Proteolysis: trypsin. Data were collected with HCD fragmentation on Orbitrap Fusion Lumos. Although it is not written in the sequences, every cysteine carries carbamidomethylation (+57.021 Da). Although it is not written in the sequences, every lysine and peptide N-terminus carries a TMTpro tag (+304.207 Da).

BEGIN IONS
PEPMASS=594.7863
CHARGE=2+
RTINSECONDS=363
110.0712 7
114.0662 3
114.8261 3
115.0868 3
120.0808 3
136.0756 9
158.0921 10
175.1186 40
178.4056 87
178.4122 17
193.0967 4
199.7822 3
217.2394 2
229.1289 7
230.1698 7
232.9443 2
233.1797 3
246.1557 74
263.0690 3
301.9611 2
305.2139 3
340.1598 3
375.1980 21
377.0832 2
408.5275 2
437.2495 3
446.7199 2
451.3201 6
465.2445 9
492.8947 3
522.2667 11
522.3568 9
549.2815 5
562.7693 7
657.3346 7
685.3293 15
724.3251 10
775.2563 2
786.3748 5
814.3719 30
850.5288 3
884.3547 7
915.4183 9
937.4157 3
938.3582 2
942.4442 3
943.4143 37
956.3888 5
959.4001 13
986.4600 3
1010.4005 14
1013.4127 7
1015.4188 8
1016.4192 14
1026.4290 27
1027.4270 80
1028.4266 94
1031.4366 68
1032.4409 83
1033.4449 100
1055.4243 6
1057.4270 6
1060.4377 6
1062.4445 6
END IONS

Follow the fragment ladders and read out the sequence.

Neutral precursor mass: 1187.558 Da, from m/z 594.7863 at charge 2+.

The y ions, taken from the C-terminus, build up from water plus a proton (19.018):
y1 175.1186: +156.1008 = R
y2 246.1557: +71.0371 = A
y3 375.1980: +129.0423 = E
y(n) 724.3251: +349.1271 = a gap (could be W + Y, in either order)
Taking the last y ion from MH+ leaves 464.24 = C(+57.02) with the terminal +304.21

In the b series, reading runs from the N-terminus and begins at a proton (1.007):
b1 465.2445: +464.2372 = C(+57.02) with the terminal +304.21
b2 522.2667: +57.0222 = G
b3 685.3293: +163.0626 = Y
b4 814.3719: +129.0426 = E
b5 943.4143: +129.0424 = E
Between the last b ion and the whole peptide (MH+ - H2O): 227.14 = a gap (could be A + R, or L/I + N, or Q + V, in either order)

The peptide comes out as CGYEEAR, calculated mass 1187.557 Da.

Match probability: 0.99
Peak identities: [(136.0756, "immonium Y"), (158.0921, "y1-NH3"), (175.1186, "y1"), (229.1289, "y2-NH3"), (246.1557, "y2"), (305.2139, "whole tag"), (375.1980, "y3"), (437.2495, "a1"), (465.2445, "b1"), (522.2667, "b2"), (657.3346, "a3"), (685.3293, "b3"), (724.3251, "y6"), (786.3748, "a4"), (814.3719, "b4"), (915.4183, "a5"), (943.4143, "b5")]